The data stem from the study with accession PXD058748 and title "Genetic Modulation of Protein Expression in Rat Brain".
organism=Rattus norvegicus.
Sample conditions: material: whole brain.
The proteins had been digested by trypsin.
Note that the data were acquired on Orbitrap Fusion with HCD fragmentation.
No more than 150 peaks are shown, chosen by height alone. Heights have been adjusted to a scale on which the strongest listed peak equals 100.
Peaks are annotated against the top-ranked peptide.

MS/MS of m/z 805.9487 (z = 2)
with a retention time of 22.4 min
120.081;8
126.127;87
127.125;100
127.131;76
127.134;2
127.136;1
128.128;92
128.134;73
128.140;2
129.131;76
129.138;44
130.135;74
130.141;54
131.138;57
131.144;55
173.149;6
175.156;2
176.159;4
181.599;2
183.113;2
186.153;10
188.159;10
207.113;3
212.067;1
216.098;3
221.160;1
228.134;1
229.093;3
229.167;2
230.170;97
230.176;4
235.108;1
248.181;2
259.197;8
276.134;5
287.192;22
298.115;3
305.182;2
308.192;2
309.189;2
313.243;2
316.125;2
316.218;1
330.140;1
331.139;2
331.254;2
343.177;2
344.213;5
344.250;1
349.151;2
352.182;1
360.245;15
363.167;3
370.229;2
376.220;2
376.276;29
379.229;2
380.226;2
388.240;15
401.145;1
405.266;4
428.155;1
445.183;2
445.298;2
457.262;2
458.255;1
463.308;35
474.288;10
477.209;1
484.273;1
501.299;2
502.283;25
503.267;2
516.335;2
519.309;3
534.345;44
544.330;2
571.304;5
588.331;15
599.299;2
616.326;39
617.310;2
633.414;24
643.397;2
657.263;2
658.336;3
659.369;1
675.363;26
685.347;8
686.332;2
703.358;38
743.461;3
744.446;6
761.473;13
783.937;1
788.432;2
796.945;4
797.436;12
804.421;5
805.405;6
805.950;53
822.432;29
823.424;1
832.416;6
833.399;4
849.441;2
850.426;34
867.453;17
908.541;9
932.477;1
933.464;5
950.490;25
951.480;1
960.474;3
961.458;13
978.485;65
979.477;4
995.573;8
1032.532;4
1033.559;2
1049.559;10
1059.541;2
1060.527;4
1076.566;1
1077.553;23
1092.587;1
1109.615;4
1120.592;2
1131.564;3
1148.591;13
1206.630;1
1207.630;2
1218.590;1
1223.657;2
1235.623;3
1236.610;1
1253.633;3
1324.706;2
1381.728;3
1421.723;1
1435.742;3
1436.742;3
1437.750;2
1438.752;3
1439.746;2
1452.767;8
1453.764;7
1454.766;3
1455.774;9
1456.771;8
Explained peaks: [(376.276, "y(1) +K(tmt)"), (463.308, "y(2) +S"), (534.345, "y(3) +A"), (633.414, "y(4) +V"), (761.473, "y(5) +Q"), (908.541, "y(6) +F"), (995.573, "y(7) +S"), (1109.615, "y(8) +N"), (1223.657, "y(9) +N"), (1324.706, "y(10) +T"), (287.192, "b(1) +(tmt)-G"), (388.240, "b(2) +T"), (502.283, "b(3) +N"), (616.326, "b(4) +N"), (703.358, "b(5) +S"), (850.426, "b(6) +F"), (978.485, "b(7) +Q"), (1077.553, "b(8) +V"), (1148.591, "b(9) +A"), (1235.623, "b(10) +S"), (445.298, "y(2)-H2O"), (516.335, "y(3)-H2O"), (743.461, "y(5)-H2O"), (744.446, "y(5)-NH3"), (1092.587, "y(8)-NH3"), (1206.630, "y(9)-NH3"), (370.229, "b(2)-H2O"), (484.273, "b(3)-H2O"), (599.299, "b(4)-NH3"), (685.347, "b(5)-H2O"), (686.332, "b(5)-NH3"), (832.416, "b(6)-H2O"), (833.399, "b(6)-NH3"), (960.474, "b(7)-H2O"), (961.458, "b(7)-NH3"), (1059.541, "b(8)-H2O"), (1060.527, "b(8)-NH3"), (1131.564, "b(9)-NH3"), (1218.590, "b(10)-NH3"), (259.197, "a(1)"), (360.245, "a(2)"), (474.288, "a(3)"), (588.331, "a(4)"), (675.363, "a(5)"), (822.432, "a(6)"), (950.490, "a(7)"), (1049.559, "a(8)"), (1120.592, "a(9)"), (1207.630, "a(10)"), (796.945, "parent-H2O(2+)"), (797.436, "parent-NH3(2+)"), (805.950, "parent(2+)"), (207.113, "internal SF-CO"), (216.098, "internal TN"), (228.134, "internal QV"), (229.093, "internal NN"), (235.108, "internal SF"), (276.134, "internal FQ"), (298.115, "internal NNS-H2O"), (316.125, "internal NNS"), (330.140, "internal TNN"), (331.139, "internal NSF-H2O"), (349.151, "internal NSF"), (363.167, "internal SFQ"), (477.209, "internal NSFQ"), (120.081, "Imm-F"), (230.170, "whole tag"), (126.127, "reporter"), (127.125, "reporter"), (127.131, "reporter"), (127.134, "reporter"), (127.136, "reporter"), (128.128, "reporter"), (128.134, "reporter"), (128.140, "reporter"), (129.131, "reporter"), (129.138, "reporter"), (130.135, "reporter"), (130.141, "reporter"), (131.138, "reporter"), (131.144, "reporter")]
Match: (tmt)-GTNNSFQVASK(tmt)
Certainty: high, 99%
Modified residues: a TMT 6/10/11-plex tag on the N-terminus and a TMT 6/10/11-plex tag on K11; Formula: C64[13C]8H117N17[15N]2O22; Theoretical neutral mass: 1609.8830 Da; Precursor error: -0.1 ppm; Intensity explained: 88%; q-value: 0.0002; Protein match: cGMP-dependent 3',5'-cyclic phosphodiesterase (Pde2a, Q01062); Residues: 690-700; Neutral mass: 1609.883 Da